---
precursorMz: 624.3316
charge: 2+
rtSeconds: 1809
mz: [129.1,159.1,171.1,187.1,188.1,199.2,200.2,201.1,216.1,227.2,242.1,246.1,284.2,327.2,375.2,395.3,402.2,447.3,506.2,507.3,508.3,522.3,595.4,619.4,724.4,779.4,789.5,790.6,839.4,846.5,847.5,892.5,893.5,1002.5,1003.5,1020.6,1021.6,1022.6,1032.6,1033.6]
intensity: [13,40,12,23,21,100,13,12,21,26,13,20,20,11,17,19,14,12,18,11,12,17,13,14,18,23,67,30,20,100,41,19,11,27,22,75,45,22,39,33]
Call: NTWGPGIIYAR (prob. 99%)
Modified residues: none
Theoretical neutral mass: 1246.6459 Da
Explained intensity: 44%
Bonds covered: 6 of 10
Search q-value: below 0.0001
Protein match: Guanylate cyclase domain-containing protein (Nmar_1062, A9A4I0)
Location: 130-140
Protein's organism: Nitrosopumilus maritimus
Order taken from the database: N1-T2, P5-I7, A10-R11
Peaks accounted for: 246.1 y2 +AR, 522.3 y4 +IY, 789.5 y7 +PGI, 395.3 y7^2, 846.5 y8 +G, 1032.6 y9 +W, 216.1 b2 +NT, 402.2 b3 +W, 839.4 b8, 1002.5 b9 +Y, 159.1 W immonium, 790.6 y7 M+1, 847.5 y8 M+1, 1003.5 b9 M+1

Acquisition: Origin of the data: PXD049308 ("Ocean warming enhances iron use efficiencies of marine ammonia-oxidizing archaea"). The sample was obtained from Nitrosopumilus maritimus SCM1. Sample conditions: strain: SCM1; material: whole cells; medium: trace metal clean medium with 1 mM ammonia. Proteolytic enzyme: trypsin. For these measurements the instrument was Orbitrap Fusion. Fragment tolerance: 0.5 m/z.